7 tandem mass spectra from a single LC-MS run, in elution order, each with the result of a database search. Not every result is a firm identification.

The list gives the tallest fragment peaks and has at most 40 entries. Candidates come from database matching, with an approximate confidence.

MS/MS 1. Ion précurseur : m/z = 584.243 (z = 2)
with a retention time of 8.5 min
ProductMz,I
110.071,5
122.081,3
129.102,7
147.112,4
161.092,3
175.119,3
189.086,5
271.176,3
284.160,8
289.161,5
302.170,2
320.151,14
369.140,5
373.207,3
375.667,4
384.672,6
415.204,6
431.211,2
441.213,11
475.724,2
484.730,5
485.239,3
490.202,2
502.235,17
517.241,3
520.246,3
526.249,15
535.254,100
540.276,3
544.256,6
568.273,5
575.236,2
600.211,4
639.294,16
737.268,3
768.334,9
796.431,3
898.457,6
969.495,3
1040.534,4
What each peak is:
* 110.07 = immonium H
* 161.09 = a2
* 175.12 = y1
* 189.09 = b2
* 284.16 = b3-H2O
* 289.16 = y3
* 302.17 = b3
* 320.15 = y7-H3PO4++
* 369.14 = y7++
* 384.67 = y8-H3PO4++
* 415.20 = y5-H3PO4
* 431.21 = b4
* 441.21 = y9-H3PO4++
* 484.73 = y10-H3PO4++
* 490.20 = y9++
* 502.24 = y6-H3PO4
* 535.25 = precursor-H3PO4++
* 540.28 = a5
* 568.27 = b5
* 575.24 = precursor-H2O++
* 600.21 = y6
* 639.29 = y7-H3PO4
* 737.27 = y7
* 768.33 = y8-H3PO4
Best match: TSLEHSGS[+79.9663]GGR
ID confidence: fairly confident, 85%
Other candidates: TSLEHS[+79.9663]GSGGR - doubtful, 15%
Backbone bonds with an ion: 6 of 10

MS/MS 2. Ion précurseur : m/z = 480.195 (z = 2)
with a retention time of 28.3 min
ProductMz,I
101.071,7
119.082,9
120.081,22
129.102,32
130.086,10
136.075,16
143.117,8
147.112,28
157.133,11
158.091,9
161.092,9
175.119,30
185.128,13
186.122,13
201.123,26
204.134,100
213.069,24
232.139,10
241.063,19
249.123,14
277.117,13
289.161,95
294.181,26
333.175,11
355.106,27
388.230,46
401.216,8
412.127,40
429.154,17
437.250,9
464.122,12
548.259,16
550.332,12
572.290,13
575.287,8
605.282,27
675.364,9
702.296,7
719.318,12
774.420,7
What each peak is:
* 158.09 = y1-NH3
* 175.12 = y1
* 213.07 = a2
* 232.14 = y2
* 241.06 = b2
* 289.16 = y3
* 355.11 = b3
* 388.23 = y4
* 412.13 = b4
* 429.15 = int(PNGC[+57.0215])
* 548.26 = y5
* 605.28 = y6
* 702.30 = y7-NH3
* 719.32 = y7
Best match: C[+39.9949]PNGC[+57.0215]VGGR
ID confidence: leaning, 75%
Other candidates: none of these - doubtful, 25%

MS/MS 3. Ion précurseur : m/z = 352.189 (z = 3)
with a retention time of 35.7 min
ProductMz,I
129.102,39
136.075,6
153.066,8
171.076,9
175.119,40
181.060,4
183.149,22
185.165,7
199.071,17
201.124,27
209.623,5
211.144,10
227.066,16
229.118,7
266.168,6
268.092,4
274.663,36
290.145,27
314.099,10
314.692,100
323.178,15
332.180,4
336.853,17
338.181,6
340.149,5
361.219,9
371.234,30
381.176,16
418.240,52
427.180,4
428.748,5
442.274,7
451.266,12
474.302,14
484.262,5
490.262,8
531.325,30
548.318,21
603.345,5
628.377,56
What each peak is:
* 171.08 = a2
* 175.12 = y1
* 181.06 = b2-H2O
* 183.15 = int(LP-CO)
* 199.07 = b2
* 201.12 = int(DL-CO)
* 209.62 = y3++
* 211.14 = int(LP)
* 229.12 = int(DL)
* 266.17 = y4++
* 290.15 = y2
* 314.10 = b3
* 314.69 = y5++
* 371.23 = y6++
* 418.24 = y3
* 427.18 = b4
* 428.75 = y7++
* 531.33 = y4
* 628.38 = y5
Best match: DT[-18.0106]DLPLKDR
ID confidence: tentative, 50%
Other candidates: D[-18.0106]TDLPLKDR - tentative, 40%
Source protein: Uncharacterized protein (AXG93_2294s1090, A0A176WFB3) | Protein positions: 106-114 | Species: Marchantia polymorpha

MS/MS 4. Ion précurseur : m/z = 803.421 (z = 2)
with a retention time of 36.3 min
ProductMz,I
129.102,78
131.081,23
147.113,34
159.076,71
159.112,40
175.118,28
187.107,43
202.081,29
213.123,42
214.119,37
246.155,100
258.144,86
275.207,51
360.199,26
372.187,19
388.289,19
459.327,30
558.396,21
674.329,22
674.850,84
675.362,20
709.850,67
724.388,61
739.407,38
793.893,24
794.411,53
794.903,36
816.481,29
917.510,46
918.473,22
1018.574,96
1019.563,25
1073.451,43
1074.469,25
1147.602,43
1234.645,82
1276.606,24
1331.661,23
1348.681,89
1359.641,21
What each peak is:
* 129.10 = y1-H2O
* 131.08 = a2
* 147.11 = y1
* 159.08 = b2
* 202.08 = int(NS)
* 214.12 = int(VN)
* 258.14 = b3
* 275.21 = y2
* 372.19 = b4
* 388.29 = y3
* 459.33 = y4
* 558.40 = y5
* 674.85 = y12++
* 724.39 = y13++
* 794.41 = precursor-H2O++
* 794.90 = precursor-NH3++
* 816.48 = y7
* 1018.57 = y9
* 1234.65 = y11
* 1331.66 = y12-NH3
* 1348.68 = y12
Best match: SAVNSETTEEVAIKK
ID confidence: confident, 99%
Other candidates: none
Backbone bonds with an ion: 10 of 14 | Source protein: Mitogen-activated protein kinase (AXG93_4773s1190, A0A176WLN0) | Protein positions: 57-71 | Species: Marchantia polymorpha

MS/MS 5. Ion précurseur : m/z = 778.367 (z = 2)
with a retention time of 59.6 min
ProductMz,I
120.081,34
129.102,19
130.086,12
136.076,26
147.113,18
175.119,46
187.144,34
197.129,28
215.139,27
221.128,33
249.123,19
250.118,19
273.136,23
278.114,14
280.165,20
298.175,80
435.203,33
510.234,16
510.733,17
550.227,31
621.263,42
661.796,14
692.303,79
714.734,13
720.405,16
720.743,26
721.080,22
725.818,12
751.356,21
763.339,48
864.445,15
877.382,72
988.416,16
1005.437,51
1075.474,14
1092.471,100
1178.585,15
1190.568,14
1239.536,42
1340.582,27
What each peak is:
* 120.08 = immonium F
* 175.12 = y1
* 187.14 = a2
* 197.13 = b2-H2O
* 215.14 = b2
* 221.13 = int(TF-CO)
* 249.12 = int(TF)
* 298.18 = b3-H2O
* 435.20 = y3
* 550.23 = y4
* 621.26 = y5
* 661.80 = y12-H2O++
* 692.30 = y6
* 763.34 = y7
* 877.38 = y8
* 988.42 = y9-NH3
* 1005.44 = y9
* 1092.47 = y10
* 1239.54 = y11
* 1340.58 = y12
Best match: LTTFSQNAAADMER via the M+1 peak
ID confidence: confident, 99%
Other candidates: none
Backbone bonds with an ion: 11 of 13 | Source protein: C-terminal processing peptidase (AXG93_1615s1320, A0A176VUJ2) | Protein positions: 357-370 | Species: Marchantia polymorpha

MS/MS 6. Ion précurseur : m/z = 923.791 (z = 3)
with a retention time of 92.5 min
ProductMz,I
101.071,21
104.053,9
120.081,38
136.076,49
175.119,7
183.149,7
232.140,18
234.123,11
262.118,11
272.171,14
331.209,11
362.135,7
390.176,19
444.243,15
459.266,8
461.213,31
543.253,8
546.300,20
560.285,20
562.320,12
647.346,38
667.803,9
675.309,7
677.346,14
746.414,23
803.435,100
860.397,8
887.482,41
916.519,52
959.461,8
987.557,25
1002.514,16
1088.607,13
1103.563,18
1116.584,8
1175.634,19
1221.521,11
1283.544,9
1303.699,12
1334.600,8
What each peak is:
* 101.07 = immonium Q
* 104.05 = immonium M
* 120.08 = immonium F
* 175.12 = y1
* 232.14 = y2
* 234.12 = a2
* 262.12 = b2
* 331.21 = y3
* 362.14 = int(VDM[+15.9949])
* 390.18 = b3
* 459.27 = y4
* 461.21 = b4
* 543.25 = b5-NH3
* 546.30 = y5
* 560.29 = b5
* 647.35 = y6
* 675.31 = b6
* 746.41 = y7
* 803.44 = y8
* 860.40 = b8
* 916.52 = y9
* 959.46 = b9
* 987.56 = y10
* 1088.61 = y11
* 1175.63 = y12
* 1221.52 = b11
* 1303.70 = y13
* 1334.60 = b12
Best match: NFQAVDGQVDM[+15.9949]LMQSTALGVTSQVGR via the M+1 peak
ID confidence: fairly confident, 90%
Other candidates: none
Backbone bonds with an ion: 22 of 25

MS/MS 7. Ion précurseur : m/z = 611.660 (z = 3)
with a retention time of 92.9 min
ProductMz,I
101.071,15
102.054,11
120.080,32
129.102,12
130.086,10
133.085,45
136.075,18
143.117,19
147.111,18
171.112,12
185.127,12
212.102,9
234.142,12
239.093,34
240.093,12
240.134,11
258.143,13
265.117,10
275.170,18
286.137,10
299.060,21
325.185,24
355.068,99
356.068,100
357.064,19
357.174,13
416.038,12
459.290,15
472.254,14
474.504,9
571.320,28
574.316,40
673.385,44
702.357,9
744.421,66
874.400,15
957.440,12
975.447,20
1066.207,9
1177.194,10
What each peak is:
* 101.07 = immonium Q
* 120.08 = immonium F
* 129.10 = y1-H2O
* 130.09 = y1-NH3
* 143.12 = int(AV-CO)
* 147.11 = y1
* 171.11 = int(AV)
* 185.13 = int(LA)
* 212.10 = b2
* 258.14 = y2-NH3
* 275.17 = y2
* 286.14 = int(AVD)
* 325.19 = b3
* 357.17 = int(AVDA)
* 459.29 = y4
* 472.25 = b4
* 571.32 = b5
* 574.32 = y5
* 673.39 = y6
* 702.36 = b6
* 744.42 = y7
* 874.40 = b8
* 957.44 = b9-H2O
* 975.45 = b9
Best match: NPIFVMGDTLAVDALQK via the M+1 peak
ID confidence: confident, 98%
Other candidates: none
Backbone bonds with an ion: 13 of 16

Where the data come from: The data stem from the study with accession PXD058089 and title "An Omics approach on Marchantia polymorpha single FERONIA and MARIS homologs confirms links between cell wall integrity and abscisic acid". Sample source (organism): Marchantia polymorpha. Recorded for this sample: run type: fraction series; material: thallus with rhizoids; pooled conditions: Tak-1, Tak-2, Mpfer-1, Mpmri-1; extract: strong cation exchange fractionation; fraction: SCX fraction 6. The protease here was trypsin. The measurements used Q Exactive Plus as the mass spectrometer and HCD for fragmentation.